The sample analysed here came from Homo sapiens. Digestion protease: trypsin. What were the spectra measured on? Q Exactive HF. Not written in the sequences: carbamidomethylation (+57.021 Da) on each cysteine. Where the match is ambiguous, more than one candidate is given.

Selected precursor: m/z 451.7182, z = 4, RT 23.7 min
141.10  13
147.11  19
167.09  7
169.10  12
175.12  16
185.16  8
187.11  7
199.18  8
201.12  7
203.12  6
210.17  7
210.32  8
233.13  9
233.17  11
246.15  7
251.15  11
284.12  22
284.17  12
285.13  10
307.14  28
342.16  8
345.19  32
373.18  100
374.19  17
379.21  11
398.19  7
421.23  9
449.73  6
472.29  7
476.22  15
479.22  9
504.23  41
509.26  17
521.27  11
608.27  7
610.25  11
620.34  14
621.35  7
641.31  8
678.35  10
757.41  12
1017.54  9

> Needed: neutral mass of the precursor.
Neutral mass: 1802.844 Da; formula: (m/z − 1.00728) × 4.

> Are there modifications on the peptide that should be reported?
Negative.

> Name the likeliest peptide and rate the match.
RSEMPADPYHVTICK
Match probability: 99%

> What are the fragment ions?
int. PA-CO: 141.10
y1: 147.11
int. PA: 169.10
int. VT: 201.12
int. PAD: 284.12
y2: 307.14
a3: 345.19
b3: 373.18
y6^2: 379.21
a4: 476.22
b4: 504.23
y8^2: 509.26
y4: 521.27
y5: 620.34
y6: 757.41
y8: 1017.54

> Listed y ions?
y1, y2, y4, y5, y6 and y8.

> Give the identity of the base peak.
You are looking at b3 at m/z 373.18, which corresponds to the first 3 residues (RSE), charge 1+.

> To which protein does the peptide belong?
Protein FAM209B (FAM209B, Q5JX69), residues 149 to 163.